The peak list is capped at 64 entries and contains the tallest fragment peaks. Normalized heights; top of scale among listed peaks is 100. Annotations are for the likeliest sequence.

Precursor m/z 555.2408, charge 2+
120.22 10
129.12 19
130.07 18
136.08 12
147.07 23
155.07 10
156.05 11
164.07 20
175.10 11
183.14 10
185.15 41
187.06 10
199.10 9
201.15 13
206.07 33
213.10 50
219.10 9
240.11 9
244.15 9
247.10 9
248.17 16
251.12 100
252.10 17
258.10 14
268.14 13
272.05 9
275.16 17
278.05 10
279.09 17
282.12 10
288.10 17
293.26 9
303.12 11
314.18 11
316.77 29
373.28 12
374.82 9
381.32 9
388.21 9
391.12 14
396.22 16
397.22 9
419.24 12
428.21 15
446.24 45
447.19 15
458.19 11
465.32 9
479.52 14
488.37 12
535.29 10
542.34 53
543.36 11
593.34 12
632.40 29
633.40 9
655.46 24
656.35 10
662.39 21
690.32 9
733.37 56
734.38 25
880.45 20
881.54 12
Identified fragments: 147.07: y1 +K; 248.17: y2 +T; 446.24: y4 +PT; 593.34: y5 +F; 279.09: b2 +MF; 129.12: y1-H2O; 662.39: y6-H3PO4; 733.37: y7-H3PO4; 880.45: y8-H3PO4; 419.24: b4-H3PO4; 251.12: a2; 120.22: imm(F); 447.19: y4 isotope; 734.38: y7-H3PO4 isotope; 881.54: y8-H3PO4 isotope
Leading candidate: MFAS[Phospho]FPTTK
Assignment confidence: 99%
Lower-ranked matches: none
Modifications: phosphorylation on S4 | Monoisotopic mass: 1108.4664 Da | Error: +0.6 ppm | Protein: Hemoglobin subunit alpha (Hba, P01942) | Residues: 33-41 | Species: Mus musculus | Measured neutral mass: 1108.467 Da | Residues the ladder does not order: M1-F2, A3-S4, P6-T7

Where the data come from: In terms of species, the sample is from Mus musculus. The measurements were made on Orbitrap Fusion Lumos. Fragment m/z values are accurate only to about 0.5.